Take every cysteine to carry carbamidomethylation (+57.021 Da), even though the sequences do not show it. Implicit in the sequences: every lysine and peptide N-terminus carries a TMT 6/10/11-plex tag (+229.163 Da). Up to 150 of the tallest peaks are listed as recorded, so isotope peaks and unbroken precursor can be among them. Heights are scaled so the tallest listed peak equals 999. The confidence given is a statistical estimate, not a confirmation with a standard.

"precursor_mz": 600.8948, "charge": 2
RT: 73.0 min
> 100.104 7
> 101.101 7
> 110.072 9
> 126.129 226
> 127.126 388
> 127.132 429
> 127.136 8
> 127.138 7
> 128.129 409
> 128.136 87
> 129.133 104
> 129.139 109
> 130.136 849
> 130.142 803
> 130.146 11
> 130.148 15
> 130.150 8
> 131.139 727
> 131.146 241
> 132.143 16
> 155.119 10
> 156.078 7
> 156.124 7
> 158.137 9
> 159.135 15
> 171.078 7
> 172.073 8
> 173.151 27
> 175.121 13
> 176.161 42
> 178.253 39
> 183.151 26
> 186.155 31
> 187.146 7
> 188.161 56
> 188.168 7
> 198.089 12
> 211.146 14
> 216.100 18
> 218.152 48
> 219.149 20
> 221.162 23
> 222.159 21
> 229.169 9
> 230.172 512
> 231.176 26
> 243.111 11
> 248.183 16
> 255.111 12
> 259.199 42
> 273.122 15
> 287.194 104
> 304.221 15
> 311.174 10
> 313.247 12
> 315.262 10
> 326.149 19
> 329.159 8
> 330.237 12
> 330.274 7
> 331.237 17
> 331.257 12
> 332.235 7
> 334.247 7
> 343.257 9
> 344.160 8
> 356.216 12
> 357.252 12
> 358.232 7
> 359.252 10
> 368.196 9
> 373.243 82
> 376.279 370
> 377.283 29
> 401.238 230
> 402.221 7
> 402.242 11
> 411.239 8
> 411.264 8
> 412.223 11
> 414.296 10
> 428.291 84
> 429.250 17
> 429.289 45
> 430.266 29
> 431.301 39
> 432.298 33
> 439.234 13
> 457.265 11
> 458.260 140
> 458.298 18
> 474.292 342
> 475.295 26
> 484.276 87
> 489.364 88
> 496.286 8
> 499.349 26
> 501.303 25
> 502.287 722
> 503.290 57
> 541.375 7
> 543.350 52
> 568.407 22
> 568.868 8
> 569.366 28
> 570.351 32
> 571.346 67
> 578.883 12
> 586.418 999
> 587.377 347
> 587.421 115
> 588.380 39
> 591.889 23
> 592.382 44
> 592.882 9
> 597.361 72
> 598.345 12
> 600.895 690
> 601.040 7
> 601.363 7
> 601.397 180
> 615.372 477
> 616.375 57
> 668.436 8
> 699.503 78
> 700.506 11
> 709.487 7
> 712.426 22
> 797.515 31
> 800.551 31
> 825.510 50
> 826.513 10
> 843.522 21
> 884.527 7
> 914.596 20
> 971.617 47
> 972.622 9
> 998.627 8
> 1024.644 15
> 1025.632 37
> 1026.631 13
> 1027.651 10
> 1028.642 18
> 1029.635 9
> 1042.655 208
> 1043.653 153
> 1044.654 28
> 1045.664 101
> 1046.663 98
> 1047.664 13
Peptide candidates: {"GNTIPLK": "secure, 99%"}
Modified residues: only the fixed ones | Formula: C49[13C]8H99N11[15N]2O14 | Bonds covered: 6 of 6 | Protein match: Acetyl-coenzyme A synthetase (acsA, B8FTY5) | Position in protein: 193-199 | Taxon: Desulfitobacterium hafniense | Neutral mass: 1199.775 Da
Identified fragments:
- 126.129: reporter ion
- 127.126: reporter ion
- 127.132: reporter ion
- 127.136: reporter ion
- 127.138: reporter ion
- 128.129: reporter ion
- 128.136: reporter ion
- 129.133: reporter ion
- 129.139: reporter ion
- 130.136: reporter ion
- 130.142: reporter ion
- 130.146: reporter ion
- 130.148: reporter ion
- 131.139: reporter ion
- 131.146: reporter ion
- 132.143: reporter ion iso1
- 183.151: internal IP-CO
- 198.089: internal NT-H2O
- 211.146: internal IP
- 216.100: internal NT
- 230.172: tag ion
- 231.176: tag ion iso1
- 259.199: a1
- 287.194: b1
- 359.252: y1-NH3
- 373.243: a2
- 376.279: y1
- 377.283: y1 iso1
- 401.238: b2
- 402.242: b2 iso1
- 474.292: a3
- 475.295: a3 iso1
- 484.276: b3-H2O
- 489.364: y2
- 502.287: b3
- 503.290: b3 iso1
- 568.407: y3-H2O
- 586.418: y3
- 587.377: a4
- 587.421: y3 iso1
- 588.380: a4 iso1
- 591.889: parent-H2O++
- 592.382: parent-NH3++
- 592.882: parent-NH3++ iso1
- 597.361: b4-H2O
- 598.345: b4-NH3
- 600.895: parent++
- 601.397: parent++ iso1
- 615.372: b4
- 616.375: b4 iso1
- 699.503: y4
- 700.506: y4 iso1
- 712.426: b5
- 797.515: a6
- 800.551: y5
- 825.510: b6
- 826.513: b6 iso1
- 914.596: y6

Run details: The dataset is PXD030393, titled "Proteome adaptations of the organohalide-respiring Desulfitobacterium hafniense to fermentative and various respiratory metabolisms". organism=Desulfitobacterium hafniense DCB-2. The proteins were cleaved with trypsin. The fragmentation method was HCD, and the measurements were made on Orbitrap Fusion Lumos.